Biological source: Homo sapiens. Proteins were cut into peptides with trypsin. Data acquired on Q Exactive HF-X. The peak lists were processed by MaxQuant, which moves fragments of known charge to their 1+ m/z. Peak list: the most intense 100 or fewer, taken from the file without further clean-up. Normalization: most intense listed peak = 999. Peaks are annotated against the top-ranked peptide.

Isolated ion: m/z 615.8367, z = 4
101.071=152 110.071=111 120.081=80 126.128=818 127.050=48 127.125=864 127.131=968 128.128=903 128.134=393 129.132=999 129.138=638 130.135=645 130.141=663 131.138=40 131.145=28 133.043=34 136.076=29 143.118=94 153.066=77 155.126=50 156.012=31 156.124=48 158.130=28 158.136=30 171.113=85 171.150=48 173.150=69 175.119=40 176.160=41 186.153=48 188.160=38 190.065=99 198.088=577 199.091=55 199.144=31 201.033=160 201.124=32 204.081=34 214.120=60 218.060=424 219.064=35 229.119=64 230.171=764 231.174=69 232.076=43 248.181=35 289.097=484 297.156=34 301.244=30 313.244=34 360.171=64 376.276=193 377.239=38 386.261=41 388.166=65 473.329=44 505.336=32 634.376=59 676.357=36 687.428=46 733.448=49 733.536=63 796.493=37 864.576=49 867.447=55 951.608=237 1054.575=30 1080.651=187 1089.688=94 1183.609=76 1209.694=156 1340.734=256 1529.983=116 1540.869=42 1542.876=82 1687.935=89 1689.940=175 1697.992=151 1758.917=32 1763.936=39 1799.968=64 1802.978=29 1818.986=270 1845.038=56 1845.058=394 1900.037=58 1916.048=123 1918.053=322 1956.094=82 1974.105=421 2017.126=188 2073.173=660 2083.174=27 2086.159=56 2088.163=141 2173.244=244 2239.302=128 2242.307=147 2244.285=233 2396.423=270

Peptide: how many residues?
15 amino acid residues.

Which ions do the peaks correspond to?
120.081 imm F | 126.128 tag reporter | 127.125 tag reporter | 127.131 tag reporter | 128.128 tag reporter | 128.134 tag reporter | 129.132 tag reporter | 129.138 tag reporter | 130.135 tag reporter | 130.141 tag reporter | 131.138 tag reporter | 131.145 tag reporter | 133.043 imm C(cam) | 190.065 a2 | 218.060 b2 | 219.064 b2 13C | 230.171 whole tag | 231.174 whole tag 13C | 289.097 b3 | 360.171 a4 | 376.276 y1 | 388.166 b4 | 634.376 internal EFK(tmt) | 733.448 internal VEFK(tmt) | 733.536 y2 | 864.576 y3 | 951.608 y4 | 1080.651 y5 | 1209.694 y6 | 1340.734 y7 | 1697.992 y8 | 1845.058 y9 | 1956.094 y10-18 | 1974.105 y10 | 2073.173 y11

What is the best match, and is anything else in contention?
GC(cam)AVVEFK(tmt)MEESMK(tmt)K(tmt)
P(correct): 99%

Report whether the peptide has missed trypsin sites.
Yes: after K8 and K14 (2 in all).

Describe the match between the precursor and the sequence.
The calculated m/z comes out at 615.8372, for an error of -0.7 ppm.

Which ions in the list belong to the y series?
y1, y2, y3, y4, y5, y6, y7, y8, y9, y10 and y11.